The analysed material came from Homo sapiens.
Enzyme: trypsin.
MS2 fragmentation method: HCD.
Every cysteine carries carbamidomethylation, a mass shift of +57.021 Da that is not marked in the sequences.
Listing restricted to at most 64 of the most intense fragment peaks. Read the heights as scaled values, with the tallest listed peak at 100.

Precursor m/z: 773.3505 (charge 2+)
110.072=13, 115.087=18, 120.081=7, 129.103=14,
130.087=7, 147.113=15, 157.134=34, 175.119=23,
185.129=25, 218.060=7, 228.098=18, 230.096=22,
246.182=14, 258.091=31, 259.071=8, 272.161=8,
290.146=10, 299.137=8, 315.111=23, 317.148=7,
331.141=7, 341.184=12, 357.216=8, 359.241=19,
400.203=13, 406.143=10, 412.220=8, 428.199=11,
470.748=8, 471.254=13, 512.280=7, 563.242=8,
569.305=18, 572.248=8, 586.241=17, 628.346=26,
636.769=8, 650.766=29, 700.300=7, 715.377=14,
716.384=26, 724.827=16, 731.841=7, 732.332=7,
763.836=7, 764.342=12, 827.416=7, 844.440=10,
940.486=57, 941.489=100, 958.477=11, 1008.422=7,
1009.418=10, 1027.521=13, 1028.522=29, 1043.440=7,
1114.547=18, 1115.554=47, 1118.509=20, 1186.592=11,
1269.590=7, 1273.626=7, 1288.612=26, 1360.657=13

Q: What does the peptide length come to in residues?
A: 13 residues in total.

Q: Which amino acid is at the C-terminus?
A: Lysine (K).

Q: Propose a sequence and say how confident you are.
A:
* PCGLCNQFGHEVK - high, 99%

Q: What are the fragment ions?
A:
y1+ 147.113
y2+ 246.182
y4+ 512.280
y5+ 569.305
y7+ 844.440
y8+ 958.477
y9+ 1118.509
y11+ 1288.612
y12++ 724.827
b2+ 258.091
b3+ 315.111
b4+ 428.199
b10++ 586.241
b11++ 650.766
b12++ 700.300
y1-H2O+ 129.103
y1-NH3+ 130.087
y3-H2O+ 357.216
y7-NH3+ 827.416
a2+ 230.096
a4+ 400.203
parent-H2O++ 764.342
Imm-H 110.072
Imm-F 120.081

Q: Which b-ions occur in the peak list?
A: b2, b3, b4, b10, b11 and b12.

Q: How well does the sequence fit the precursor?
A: With a calculated m/z of 773.3505, the error comes to 0.0 ppm.

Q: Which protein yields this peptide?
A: 5'-3' exoribonuclease 2 (XRN2, Q9H0D6), residues 262 to 274.

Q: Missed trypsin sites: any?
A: No missed cleavages.